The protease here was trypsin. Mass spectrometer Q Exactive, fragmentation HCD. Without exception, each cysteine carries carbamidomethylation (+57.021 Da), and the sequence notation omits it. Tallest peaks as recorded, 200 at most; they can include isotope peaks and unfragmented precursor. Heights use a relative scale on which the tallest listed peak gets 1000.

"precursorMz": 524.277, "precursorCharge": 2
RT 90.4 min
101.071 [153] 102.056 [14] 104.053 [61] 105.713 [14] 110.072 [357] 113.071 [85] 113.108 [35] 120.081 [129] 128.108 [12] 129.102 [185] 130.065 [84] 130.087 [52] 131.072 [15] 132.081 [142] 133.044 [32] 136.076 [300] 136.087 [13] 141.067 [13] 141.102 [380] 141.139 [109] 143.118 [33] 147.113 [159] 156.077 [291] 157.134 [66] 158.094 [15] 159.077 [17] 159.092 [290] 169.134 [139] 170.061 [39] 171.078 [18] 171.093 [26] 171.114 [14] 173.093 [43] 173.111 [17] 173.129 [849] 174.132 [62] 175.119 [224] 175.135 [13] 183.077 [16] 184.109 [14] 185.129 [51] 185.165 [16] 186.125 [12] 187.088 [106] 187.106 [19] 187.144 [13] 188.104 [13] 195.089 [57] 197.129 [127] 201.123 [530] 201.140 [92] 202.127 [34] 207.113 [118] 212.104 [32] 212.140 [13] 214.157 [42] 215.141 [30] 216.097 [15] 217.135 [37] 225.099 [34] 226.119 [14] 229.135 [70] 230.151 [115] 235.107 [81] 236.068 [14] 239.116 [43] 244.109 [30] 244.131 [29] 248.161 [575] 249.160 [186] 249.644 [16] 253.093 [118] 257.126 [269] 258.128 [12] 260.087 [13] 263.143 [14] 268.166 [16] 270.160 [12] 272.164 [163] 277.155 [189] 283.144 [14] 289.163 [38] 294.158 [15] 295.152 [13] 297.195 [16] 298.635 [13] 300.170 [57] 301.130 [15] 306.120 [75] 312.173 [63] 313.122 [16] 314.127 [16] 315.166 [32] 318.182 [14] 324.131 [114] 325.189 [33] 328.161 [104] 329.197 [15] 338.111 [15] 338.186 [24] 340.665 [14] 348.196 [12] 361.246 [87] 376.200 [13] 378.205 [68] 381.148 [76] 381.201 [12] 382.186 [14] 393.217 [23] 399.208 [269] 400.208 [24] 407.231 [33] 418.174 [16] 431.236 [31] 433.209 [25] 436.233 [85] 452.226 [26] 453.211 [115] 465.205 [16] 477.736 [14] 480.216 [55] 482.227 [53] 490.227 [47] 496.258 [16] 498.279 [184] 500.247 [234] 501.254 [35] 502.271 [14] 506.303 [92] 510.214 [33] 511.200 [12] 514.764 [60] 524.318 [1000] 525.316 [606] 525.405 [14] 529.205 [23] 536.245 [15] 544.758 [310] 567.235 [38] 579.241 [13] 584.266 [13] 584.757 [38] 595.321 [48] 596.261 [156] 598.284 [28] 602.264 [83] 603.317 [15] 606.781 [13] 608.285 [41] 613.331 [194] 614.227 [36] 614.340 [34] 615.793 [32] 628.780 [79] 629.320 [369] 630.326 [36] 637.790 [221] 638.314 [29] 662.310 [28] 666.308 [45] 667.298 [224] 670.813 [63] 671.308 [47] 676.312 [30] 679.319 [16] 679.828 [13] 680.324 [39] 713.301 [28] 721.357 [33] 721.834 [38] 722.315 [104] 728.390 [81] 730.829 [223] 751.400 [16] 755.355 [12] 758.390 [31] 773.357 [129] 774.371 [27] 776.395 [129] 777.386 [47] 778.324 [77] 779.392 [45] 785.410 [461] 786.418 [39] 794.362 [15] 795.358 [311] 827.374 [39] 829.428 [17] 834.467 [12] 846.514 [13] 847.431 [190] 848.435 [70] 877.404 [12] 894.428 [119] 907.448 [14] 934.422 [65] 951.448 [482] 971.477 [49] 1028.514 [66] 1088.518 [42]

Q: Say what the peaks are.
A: 156.077 [y1] | 257.126 [y2] | 328.161 [y3] | 500.247 [y5] | 613.331 [y6] | 776.395 [y7] | 847.431 [y8] | 201.123 [b2] | 272.164 [b3] | 239.116 [y2-H2O] | 595.321 [y6-H2O] | 758.390 [y7-H2O] | 829.428 [y8-H2O] | 173.129 [a2] | 226.119 [internal TAA-H2O] | 244.131 [internal TAA] | 378.205 [internal YLT] | 110.072 [imm H] | 136.076 [imm Y] | 174.132 [a2 iso1] | 175.135 [a2 iso2] | 202.127 [b2 iso1] | 258.128 [y2 iso1] | 501.254 [y5 iso1] | 848.435 [y8 iso1]

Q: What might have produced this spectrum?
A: SLAYLTAATH
Match probability: 99%
Lower-ranked matches: none close